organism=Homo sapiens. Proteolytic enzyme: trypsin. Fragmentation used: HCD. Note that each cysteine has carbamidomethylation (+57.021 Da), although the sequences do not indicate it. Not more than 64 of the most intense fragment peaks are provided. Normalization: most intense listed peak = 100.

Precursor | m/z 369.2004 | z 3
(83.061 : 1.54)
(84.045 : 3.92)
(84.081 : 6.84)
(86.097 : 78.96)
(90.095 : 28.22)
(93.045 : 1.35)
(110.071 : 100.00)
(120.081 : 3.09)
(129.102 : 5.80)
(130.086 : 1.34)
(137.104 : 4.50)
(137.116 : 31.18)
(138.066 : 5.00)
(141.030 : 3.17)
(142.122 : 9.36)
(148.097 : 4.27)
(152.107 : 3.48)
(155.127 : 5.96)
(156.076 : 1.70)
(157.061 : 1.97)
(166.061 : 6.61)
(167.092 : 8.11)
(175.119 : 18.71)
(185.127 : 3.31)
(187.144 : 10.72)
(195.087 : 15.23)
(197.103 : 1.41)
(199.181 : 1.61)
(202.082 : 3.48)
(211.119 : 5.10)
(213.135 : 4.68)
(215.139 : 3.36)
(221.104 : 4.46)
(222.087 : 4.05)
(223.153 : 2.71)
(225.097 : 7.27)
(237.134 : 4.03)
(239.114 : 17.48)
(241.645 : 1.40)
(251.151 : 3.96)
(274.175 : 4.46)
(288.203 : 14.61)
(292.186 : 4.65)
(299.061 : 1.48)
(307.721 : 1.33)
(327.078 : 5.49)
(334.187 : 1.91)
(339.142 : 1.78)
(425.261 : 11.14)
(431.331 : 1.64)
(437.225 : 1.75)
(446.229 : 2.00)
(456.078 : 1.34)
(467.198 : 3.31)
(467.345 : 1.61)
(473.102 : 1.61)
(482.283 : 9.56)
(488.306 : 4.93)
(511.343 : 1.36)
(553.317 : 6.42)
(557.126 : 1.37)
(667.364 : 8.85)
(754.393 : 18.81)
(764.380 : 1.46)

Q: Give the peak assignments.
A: y1 at 175.119 | y2 at 288.203 | y3 at 425.261 | y3++ at 213.135 | y4 at 482.283 | y4++ at 241.645 | y5 at 553.317 | y6 at 667.364 | y6++ at 334.187 | y7 at 754.393 | y8++ at 446.229 | b2 at 215.139 | y8-H2O++ at 437.225 | a2 at 187.144 | GH-CO internal at 167.092 | GH internal at 195.087 | HS-CO internal at 197.103 | SN internal at 202.082 | TH-CO internal at 211.119 | TH-H2O internal at 221.104 | HL-CO internal at 223.153 | HS internal at 225.097 | TH internal at 239.114 | HL internal at 251.151 | HSN internal at 339.142 | Imm-L/I at 86.097 | Imm-H at 110.071

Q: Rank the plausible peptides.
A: ITHSNAGHLR [firm, 99%]

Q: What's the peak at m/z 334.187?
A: The signal at m/z 334.187 is annotated y6++: the last 6 residues (NAGHLR), charge 2+.

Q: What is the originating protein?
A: G-protein-signaling modulator 1 (GPSM1, Q86YR5), residues 578 to 587.

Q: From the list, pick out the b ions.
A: b2.

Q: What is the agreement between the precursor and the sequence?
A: The m/z should be 369.2002 in theory, so the error is +0.5 ppm.